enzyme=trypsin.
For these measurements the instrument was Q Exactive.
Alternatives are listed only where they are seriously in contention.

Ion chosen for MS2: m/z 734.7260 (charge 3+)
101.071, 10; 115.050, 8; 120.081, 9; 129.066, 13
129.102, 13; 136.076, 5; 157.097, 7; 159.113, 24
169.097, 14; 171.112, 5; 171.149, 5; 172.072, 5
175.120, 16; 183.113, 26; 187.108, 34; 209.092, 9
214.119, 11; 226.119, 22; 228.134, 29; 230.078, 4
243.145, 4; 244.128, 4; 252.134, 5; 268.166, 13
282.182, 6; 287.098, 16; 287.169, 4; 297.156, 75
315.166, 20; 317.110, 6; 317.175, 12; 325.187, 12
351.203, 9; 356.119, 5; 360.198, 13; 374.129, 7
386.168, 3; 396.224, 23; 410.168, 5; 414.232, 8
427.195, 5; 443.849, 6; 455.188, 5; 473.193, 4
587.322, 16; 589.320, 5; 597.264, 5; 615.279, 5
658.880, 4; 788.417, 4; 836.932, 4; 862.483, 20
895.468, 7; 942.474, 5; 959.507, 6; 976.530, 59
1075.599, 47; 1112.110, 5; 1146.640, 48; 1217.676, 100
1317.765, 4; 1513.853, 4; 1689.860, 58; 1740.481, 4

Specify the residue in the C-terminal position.
Arginine, R.

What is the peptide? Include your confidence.
GAVSVVGGGDSVAAVNKFNLANR - very strong

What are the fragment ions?
mz,ion
175.120,y1
360.198,y3
587.322,y5
862.483,y7
976.530,y8
1075.599,y9
1146.640,y10
1217.676,y11
658.880,y12^2
788.417,y15^2
1689.860,y17
129.066,b2
228.134,b3
315.166,b4
414.232,b5
959.507,y8-NH3
836.932,y17-NH3^2
297.156,b4-H2O
396.224,b5-H2O
101.071,a2
287.169,a4
115.050,internal GG
129.102,internal VG-CO
157.097,internal VG
159.113,internal VS-CO
169.097,internal VS-H2O
171.112,internal AV
172.072,internal GGG
187.108,internal VS
214.119,internal VN
230.078,internal GGD
243.145,internal NK
287.098,internal GGGD
317.110,internal GGDS
120.081,imm(F)

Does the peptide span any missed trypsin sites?
1; cleavage was missed after K17.